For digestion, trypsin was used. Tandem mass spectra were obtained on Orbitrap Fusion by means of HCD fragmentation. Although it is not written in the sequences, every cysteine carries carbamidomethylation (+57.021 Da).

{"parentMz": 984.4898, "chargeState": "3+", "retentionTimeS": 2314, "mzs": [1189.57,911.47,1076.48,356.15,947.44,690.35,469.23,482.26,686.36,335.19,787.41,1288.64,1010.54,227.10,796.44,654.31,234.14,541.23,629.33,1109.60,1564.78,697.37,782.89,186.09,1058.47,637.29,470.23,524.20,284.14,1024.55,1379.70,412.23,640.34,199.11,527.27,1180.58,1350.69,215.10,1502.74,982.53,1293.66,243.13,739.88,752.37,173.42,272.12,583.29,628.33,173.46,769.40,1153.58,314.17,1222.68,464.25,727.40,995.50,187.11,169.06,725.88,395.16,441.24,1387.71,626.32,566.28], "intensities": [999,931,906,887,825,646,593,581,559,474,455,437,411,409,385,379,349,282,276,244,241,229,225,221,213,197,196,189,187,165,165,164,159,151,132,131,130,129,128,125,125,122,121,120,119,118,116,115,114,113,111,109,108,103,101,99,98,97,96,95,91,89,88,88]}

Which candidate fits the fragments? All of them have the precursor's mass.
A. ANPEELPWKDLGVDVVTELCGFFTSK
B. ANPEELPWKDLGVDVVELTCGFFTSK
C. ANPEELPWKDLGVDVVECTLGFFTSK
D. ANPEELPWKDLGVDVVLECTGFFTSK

Choice D, ANPEELPWKDLGVDVVLECTGFFTSK. b and y ions matched to peaks: 17 for A, 18 for B, 17 for C and 20 for D.

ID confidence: very strong
Fragment assignments: 234.14: y2+ | 335.19: y3+ | 482.26: y4+ | 629.33: y5+ | 686.36: y6+ | 787.41: y7+ | 947.44: y8+ | 1076.48: y9+ | 1189.57: y10+ | 1288.64: y11+ | 1387.71: y12+ | 1502.74: y13+ | 186.09: b2+ | 541.23: b5+ | 654.31: b6+ | 1180.58: b10+ | 1293.66: b11+ | 1350.69: b12+ | 1564.78: b14+ | 782.89: b14++ | 464.25: y4-H2O+ | 1058.47: y9-H2O+ | 169.06: b2-NH3+ | 395.16: b4-NH3+ | 524.20: b5-NH3+ | 637.29: b6-NH3+ | 626.32: a6+ | 227.10: internal PE | 272.12: internal GVD | 284.14: internal PW | 314.17: internal VDV | 356.15: internal PEE | 469.23: internal PEEL | 527.27: internal PWKD